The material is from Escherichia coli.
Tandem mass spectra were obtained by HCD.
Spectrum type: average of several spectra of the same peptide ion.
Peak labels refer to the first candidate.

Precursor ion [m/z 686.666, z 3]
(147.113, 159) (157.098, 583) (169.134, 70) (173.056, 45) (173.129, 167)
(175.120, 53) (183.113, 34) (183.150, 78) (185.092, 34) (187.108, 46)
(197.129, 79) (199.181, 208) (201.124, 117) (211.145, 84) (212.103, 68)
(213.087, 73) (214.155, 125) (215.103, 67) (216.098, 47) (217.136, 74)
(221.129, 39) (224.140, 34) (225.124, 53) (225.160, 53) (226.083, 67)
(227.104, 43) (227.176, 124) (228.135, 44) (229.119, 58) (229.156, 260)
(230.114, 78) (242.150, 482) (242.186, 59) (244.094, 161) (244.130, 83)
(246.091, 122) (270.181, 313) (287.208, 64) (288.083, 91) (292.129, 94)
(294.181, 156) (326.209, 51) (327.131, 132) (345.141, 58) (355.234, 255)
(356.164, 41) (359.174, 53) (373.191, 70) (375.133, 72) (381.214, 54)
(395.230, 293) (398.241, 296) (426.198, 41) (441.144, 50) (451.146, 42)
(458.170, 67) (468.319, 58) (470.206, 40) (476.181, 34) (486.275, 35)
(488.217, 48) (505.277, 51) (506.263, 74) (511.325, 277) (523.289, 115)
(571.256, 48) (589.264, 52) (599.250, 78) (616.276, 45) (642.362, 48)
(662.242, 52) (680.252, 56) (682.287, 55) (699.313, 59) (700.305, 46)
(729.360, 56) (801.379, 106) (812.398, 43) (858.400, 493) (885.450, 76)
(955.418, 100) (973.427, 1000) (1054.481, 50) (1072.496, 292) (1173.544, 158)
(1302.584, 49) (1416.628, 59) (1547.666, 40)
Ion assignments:
147.11  y1
294.18  y2
395.23  y3
523.29  y4
801.38  y6
858.40  y7
973.43  y8
1072.50  y9
1173.54  y10
1302.58  y11
1416.63  y12
1547.67  y13
157.10  b1
270.18  b2
398.24  b3
511.33  b4
642.36  b5
885.45  b7
505.28  y4-18
506.26  y4-17
955.42  y8-18
1054.48  y9-18
700.31  y12-17^2
381.21  b3-17
242.19  a2
173.06  internal DG
173.13  internal TV-28
183.11  internal TV-18
187.11  internal VD-28
201.12  internal TV
212.10  internal QT-18
214.16  internal IQ-28
215.10  internal VD
216.10  internal NE-28
226.08  internal NE-18
230.11  internal QT
242.15  internal IQ
244.09  internal NE
246.09  internal MN
288.08  internal DGD
292.13  internal YQ
327.13  internal NET-18
345.14  internal NET
355.23  internal IQL
359.17  internal LMN
373.19  internal QLM
375.13  internal MNE
451.15  internal DGDY
476.18  internal MNET
486.28  internal IQLM
488.22  internal LMNE
Best candidate: [Carbamyl]-LIQLMNETVDGDYQTFK, probability 0.99
PTMs: carbamylation on the N-terminus; Elemental formula: C90H140N22O31S; Monoisotopic mass: 2056.9776 Da; From protein: Pyruvate dehydrogenase E1 component (aceE, P0AFG8); Location: 311-327; Residues the ladder does not order: D12-Y13